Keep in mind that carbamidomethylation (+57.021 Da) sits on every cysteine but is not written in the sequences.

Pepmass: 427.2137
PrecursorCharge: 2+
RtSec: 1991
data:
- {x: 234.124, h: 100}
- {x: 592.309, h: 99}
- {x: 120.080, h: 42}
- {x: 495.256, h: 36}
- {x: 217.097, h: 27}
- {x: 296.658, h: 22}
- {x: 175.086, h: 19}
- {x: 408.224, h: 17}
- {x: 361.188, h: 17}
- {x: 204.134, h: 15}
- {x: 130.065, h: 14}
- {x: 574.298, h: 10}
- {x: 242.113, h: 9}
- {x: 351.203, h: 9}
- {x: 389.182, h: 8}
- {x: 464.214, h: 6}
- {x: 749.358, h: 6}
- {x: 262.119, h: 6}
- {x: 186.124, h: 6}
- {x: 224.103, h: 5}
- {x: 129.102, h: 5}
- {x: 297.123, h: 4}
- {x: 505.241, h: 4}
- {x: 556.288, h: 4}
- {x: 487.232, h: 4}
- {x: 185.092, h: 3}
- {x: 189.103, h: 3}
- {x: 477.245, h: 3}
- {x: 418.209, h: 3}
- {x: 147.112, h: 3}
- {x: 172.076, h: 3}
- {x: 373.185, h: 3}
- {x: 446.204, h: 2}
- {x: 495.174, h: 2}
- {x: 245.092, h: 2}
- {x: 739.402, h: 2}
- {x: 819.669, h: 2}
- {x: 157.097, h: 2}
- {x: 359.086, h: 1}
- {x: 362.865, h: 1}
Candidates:
- NFPSGFGK [very strong]
Bond coverage: 6 of 7 | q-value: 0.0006 | Order not fixed by the main ion series: N1-F2
Marked peaks: a2 = 234.124, y6 = 592.309, immonium F = 120.080, y5 = 495.256, y6^2 = 296.658, y4 = 408.224, y7-H2O^2 = 361.188, y2 = 204.134, y6-H2O = 574.298, internal PSG = 242.113, y3 = 351.203, internal FPSG = 389.182, b2 = 262.119, y2-H2O = 186.124, internal PSG-H2O = 224.103, y1-H2O = 129.102, internal PS = 185.092, y5-H2O = 477.245, p-H2O^2 = 418.209, y1 = 147.112, b4 = 446.204, b2-NH3 = 245.092, internal PS-CO = 157.097

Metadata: The sample is from Lepeophtheirus salmonis. Experimental condition: material: cement (egg string material); time: adult female; extract: SDS-PAGE gel band at 100 kDa. enzyme=trypsin. Which instrument and fragmentation? Orbitrap Eclipse and HCD.